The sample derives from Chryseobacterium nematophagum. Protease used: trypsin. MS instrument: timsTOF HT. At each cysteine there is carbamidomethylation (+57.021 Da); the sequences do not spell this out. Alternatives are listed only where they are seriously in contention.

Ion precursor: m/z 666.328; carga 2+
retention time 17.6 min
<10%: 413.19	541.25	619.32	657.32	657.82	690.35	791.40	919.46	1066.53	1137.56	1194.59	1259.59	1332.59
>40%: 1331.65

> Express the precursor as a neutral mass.
A neutral mass of 1330.641 Da follows from (m/z − 1.00728) × 2.

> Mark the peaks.
619.32 = y5 | 690.35 = y6 +A | 791.40 = y7 +T | 919.46 = y8 +Q | 1066.53 = y9 +F | 1137.56 = y10 +A | 1194.59 = y11 +G | 413.19 = b4 | 541.25 = b5 +Q | 657.32 = precursor-H2O 2+ | 657.82 = precursor-NH3 2+ | 1331.65 = precursor

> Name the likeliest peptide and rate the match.
HGAFQTAQNTTR, probability 99%

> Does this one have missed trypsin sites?
Count: 0.

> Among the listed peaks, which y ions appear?
y5, y6, y7, y8, y9, y10 and y11.

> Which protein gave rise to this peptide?
Uncharacterized protein (D1632_01845, A0A3M7LGN3), residues 206 to 217.